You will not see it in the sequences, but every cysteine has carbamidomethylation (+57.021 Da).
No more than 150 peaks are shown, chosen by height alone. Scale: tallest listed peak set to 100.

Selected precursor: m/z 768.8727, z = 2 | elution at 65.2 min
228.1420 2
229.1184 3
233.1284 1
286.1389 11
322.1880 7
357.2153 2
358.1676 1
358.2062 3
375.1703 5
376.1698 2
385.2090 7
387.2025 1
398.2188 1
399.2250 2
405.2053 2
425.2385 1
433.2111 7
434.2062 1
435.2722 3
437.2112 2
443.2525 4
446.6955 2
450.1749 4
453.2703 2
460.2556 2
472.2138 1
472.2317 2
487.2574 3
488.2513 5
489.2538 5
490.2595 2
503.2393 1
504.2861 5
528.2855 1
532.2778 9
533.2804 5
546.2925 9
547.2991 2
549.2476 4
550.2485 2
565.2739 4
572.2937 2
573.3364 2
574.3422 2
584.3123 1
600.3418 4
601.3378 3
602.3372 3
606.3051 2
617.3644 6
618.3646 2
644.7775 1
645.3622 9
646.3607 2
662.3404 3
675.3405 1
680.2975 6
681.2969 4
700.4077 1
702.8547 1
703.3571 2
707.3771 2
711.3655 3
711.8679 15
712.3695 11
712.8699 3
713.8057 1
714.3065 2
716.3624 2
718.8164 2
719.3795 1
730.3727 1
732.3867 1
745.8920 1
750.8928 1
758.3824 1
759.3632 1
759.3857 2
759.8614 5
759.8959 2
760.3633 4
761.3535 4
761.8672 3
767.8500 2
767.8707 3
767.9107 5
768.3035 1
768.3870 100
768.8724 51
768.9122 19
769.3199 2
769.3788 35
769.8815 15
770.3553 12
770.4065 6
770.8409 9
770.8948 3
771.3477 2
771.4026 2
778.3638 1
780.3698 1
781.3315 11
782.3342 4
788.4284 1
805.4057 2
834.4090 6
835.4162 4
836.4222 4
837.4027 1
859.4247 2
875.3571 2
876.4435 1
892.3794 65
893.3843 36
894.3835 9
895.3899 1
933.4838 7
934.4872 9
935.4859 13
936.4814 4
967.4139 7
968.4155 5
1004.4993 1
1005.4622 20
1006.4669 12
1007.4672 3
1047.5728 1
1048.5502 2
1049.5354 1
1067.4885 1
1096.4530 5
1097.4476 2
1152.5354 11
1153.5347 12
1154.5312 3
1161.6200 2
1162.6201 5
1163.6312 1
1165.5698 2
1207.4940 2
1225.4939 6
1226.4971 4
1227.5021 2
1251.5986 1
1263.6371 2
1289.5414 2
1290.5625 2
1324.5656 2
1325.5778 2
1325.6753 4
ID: VGEVFLPDDQDFR (near certain)
Modified residues: none
Theoretical neutral mass: 1535.7256 Da
Explained intensity: 44%
Bonds covered: 8 of 12
Residues whose order the peaks leave open: V1-E3, P7-D8, F12-R13
Matched peaks: 286.1389 -> b3; 322.1880 -> y2; 357.2153 -> a4; 385.2090 -> b4; 433.2111 -> int(GEVF); 437.2112 -> y3; 446.6955 -> y7++; 503.2393 -> y8++; 504.2861 -> a5; 532.2778 -> b5; 533.2804 -> b5 iso1; 565.2739 -> y4; 617.3644 -> a6; 618.3646 -> a6 iso1; 645.3622 -> b6; 646.3607 -> b6 iso1; 680.2975 -> y5; 681.2969 -> y5 iso1; 759.8614 -> precursor-H2O++; 760.3633 -> precursor-H2O++ iso1; 768.8724 -> precursor++; 769.3788 -> precursor++ iso1; 769.8815 -> precursor++ iso2; 875.3571 -> y7-NH3; 892.3794 -> y7; 893.3843 -> y7 iso1; 894.3835 -> y7 iso2; 895.3899 -> y7 iso3; 1005.4622 -> y8; 1006.4669 -> y8 iso1; 1007.4672 -> y8 iso2; 1152.5354 -> y9; 1153.5347 -> y9 iso1; 1154.5312 -> y9 iso2; 1251.5986 -> y10

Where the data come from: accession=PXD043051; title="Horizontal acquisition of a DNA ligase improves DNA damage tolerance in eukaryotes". organism=Adineta vaga. Proteins were proteolysed with trypsin. Measured on timsTOF Pro.